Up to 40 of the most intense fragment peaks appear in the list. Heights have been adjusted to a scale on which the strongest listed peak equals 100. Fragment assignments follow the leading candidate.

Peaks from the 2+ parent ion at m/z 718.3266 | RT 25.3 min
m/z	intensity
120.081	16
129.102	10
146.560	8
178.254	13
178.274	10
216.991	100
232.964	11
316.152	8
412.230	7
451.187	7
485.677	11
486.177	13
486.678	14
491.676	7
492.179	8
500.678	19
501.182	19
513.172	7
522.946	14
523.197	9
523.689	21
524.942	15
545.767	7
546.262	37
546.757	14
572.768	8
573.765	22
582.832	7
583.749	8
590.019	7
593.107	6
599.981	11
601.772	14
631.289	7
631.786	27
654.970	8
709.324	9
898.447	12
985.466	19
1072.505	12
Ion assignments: 412.230 y3 +HQK, 898.447 y8, 985.466 y9 +S, 1072.505 y10 +S, 451.187 b4, 129.102 y1-H2O, 601.772 y11-NH3^2+, 709.324 p-H2O^2+, 120.081 Imm-F
Peptide: ESFSSGSQDVHQK (good, 90%)
Modifications: none
Monoisotopic mass: 1434.6375 Da
Mass error: +0.8 ppm
Share of listed intensity explained: 18%
From protein: CREB-regulated transcription coactivator 1 (CRTC1, Q6UUV9)
Position in protein: 166-178
Species: Homo sapiens
Observed mass: 1434.639 Da

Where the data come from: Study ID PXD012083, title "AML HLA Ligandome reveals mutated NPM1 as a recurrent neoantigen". Sample: Homo sapiens. The study profiles HLA class I and class II (HLA-DR) ligandomes of primary acute myeloid leukemia tumor samples and two AML cell lines to look for endogenous neoantigens from recurrent shared mutations such as NPM1. Thirteen patient PBMC samples were each measured three times with complementary acquisition methods on an Orbitrap Elite, and the cell lines were measured on a Fusion Lumos. Experimental condition: clinical group: acute myeloid leukemia; extract: HLA-bound peptides (immunoprecipitation). The peptides went into the measurement without being digested by a protease. The data were collected using HCD fragmentation.